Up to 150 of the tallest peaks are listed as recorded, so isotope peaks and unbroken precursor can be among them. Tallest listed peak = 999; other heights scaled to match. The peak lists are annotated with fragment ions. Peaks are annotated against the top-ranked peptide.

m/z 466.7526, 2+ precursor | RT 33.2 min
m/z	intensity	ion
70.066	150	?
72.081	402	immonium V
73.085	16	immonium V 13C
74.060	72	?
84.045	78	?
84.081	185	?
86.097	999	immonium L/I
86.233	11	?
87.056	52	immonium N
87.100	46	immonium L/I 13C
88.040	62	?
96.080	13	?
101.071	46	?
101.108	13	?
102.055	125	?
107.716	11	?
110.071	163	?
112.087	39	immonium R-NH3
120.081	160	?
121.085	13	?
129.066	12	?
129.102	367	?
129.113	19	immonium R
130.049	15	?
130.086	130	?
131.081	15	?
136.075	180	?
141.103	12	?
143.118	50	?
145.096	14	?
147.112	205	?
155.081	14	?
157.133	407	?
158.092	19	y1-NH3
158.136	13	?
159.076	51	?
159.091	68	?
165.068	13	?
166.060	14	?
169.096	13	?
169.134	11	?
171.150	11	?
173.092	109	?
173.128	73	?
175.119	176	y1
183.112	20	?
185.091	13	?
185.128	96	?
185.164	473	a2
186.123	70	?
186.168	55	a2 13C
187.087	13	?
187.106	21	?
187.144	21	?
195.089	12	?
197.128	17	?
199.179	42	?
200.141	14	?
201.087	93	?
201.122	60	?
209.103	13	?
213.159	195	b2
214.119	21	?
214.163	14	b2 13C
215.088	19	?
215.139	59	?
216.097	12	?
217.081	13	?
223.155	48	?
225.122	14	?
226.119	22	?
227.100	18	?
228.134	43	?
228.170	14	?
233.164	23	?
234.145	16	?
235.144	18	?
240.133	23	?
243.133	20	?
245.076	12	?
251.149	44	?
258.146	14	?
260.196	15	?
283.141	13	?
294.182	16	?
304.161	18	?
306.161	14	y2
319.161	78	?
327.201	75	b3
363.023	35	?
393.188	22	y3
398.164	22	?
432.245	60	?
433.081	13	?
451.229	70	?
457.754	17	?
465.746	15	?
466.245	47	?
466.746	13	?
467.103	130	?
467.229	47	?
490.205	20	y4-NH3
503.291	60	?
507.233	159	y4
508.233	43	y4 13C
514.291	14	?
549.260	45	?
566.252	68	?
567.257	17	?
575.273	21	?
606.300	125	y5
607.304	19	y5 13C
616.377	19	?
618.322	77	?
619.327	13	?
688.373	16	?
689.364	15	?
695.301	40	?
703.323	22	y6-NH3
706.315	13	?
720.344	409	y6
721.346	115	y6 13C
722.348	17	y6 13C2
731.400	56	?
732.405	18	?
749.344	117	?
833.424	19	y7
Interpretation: VLNVNSMR
Confidence: very high, 99%
Molecular formula: C38H69N13O12S | Calculated mass: 931.4909 Da | Error: -0.3 ppm | Matched intensity: 41% | Order not fixed by the main ion series: none

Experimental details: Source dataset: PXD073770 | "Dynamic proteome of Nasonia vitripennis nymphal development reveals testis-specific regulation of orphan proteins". The analysed material came from Nasonia vitripennis. Digest: trypsin. Data acquired on Q Exactive HF.